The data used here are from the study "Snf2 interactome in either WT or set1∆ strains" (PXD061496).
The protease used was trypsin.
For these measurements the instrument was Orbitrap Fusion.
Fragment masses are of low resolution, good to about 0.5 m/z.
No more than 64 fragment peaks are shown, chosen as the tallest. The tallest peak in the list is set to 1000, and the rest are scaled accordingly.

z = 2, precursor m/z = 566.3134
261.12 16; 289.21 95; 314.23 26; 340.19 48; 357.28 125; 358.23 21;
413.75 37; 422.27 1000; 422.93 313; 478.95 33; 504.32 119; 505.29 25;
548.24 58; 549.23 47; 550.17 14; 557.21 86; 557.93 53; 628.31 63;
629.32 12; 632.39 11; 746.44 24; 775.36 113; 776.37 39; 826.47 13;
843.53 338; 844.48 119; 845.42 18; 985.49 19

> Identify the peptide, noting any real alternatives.
(fo)-FLPNQFPLK
Estimated probability: 0.90

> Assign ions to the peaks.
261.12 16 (?); 289.21 95 (b2); 314.23 26 (?); 340.19 48 (y3-NH3); 357.28 125 (y3); 358.23 21 (?);
413.75 37 (?); 422.27 1000 (y7 2+); 422.93 313 (?); 478.95 33 (y8 2+); 504.32 119 (y4); 505.29 25 (y4 13C);
548.24 58 (?); 549.23 47 (?); 550.17 14 (?); 557.21 86 (precursor-H2O 2+); 557.93 53 (?); 628.31 63 (b5);
629.32 12 (b5 13C); 632.39 11 (y5); 746.44 24 (y6); 775.36 113 (b6); 776.37 39 (b6 13C); 826.47 13 (y7-NH3);
843.53 338 (y7); 844.48 119 (y7 13C); 845.42 18 (?); 985.49 19 (b8)

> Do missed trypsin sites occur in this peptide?
Missed sites: 0.

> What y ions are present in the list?
y3, y4, y5, y6, y7 and y8.

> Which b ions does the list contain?
b2, b5, b6 and b8.

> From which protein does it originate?
SWI/SNF chromatin-remodeling complex subunit SWI1 (SWI1, P09547), residues 870 to 878.